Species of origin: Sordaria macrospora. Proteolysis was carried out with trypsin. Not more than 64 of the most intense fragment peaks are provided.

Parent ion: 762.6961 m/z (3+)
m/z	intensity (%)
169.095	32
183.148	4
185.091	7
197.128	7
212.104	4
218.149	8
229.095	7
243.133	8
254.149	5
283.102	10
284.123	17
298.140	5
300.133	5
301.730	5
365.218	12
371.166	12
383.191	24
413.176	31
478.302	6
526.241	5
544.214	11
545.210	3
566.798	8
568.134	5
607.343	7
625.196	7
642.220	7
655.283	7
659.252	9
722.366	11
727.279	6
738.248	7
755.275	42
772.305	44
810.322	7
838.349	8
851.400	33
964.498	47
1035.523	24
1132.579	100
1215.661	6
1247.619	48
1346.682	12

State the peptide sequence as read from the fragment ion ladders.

Neutral precursor mass: 2285.066 Da, from m/z 762.6961 at charge 3+.

y ladder, read from the C-terminal end, beginning with water plus a proton (19.018):
y2 218.149: +199.131 = a mass that would fit A + K
y3 365.218: +147.069 = F
y4 478.302: +113.084 = L/I
y5 607.343: +129.041 = E
y6 722.366: +115.023 = D
y7 851.400: +129.034 = E
y8 964.498: +113.098 = L/I
y9 1035.523: +71.025 = A
y10 1132.579: +97.056 = P
y11 1247.619: +115.040 = D
y12 1346.682: +99.063 = V
Step from the final y ion to the whole peptide (MH+): 939.39 = an unread stretch

b series, reading in from the N-terminus, initial value a proton (1.007):
b2 185.091: +184.084 = a mass that would fit P + S
b4 413.176: +228.085 = a mass that would fit M + P, or N + N
b5 544.214: +131.038 = M
b7 772.305: +228.091 = a mass that would fit M + P, or N + N

From b 772.305, y 1346.682 and the neutral mass: 168.09 = a mass that would fit A + P

Together the steps give [184.084 Da][228.085 Da]M[228.091 Da][168.09 Da]VDPALEDELF[199.131 Da], with each open stretch written as its mass. Read L as L or I.

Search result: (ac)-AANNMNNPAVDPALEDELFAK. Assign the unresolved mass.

(ac)-AA weighs 184.085, for the gap of 184.084.
NN weighs 228.086, for the gap of 228.085.
NN weighs 228.086, for the gap of 228.091.
PA weighs 168.090, for the gap of 168.09.
AK weighs 199.132, for the gap of 199.131.
Calculated mass 2285.063 Da; observed 2285.066 Da.

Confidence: 0.99
Fragment ions: y10 1132.579, y11 1247.619, y8 964.498, b7 772.305, b7-NH3 755.275, y7 851.400, int PA 169.095, b4 413.176, int PAVD 383.191, y9 1035.523, int DPA 284.123, y12 1346.682, y3 365.218, b5 544.214, y6 722.366, int LE 243.133, y10 2+ 566.798, y2 218.149, b2 185.091, int NN 229.095, y5 607.343, y4 478.302, int NP 212.104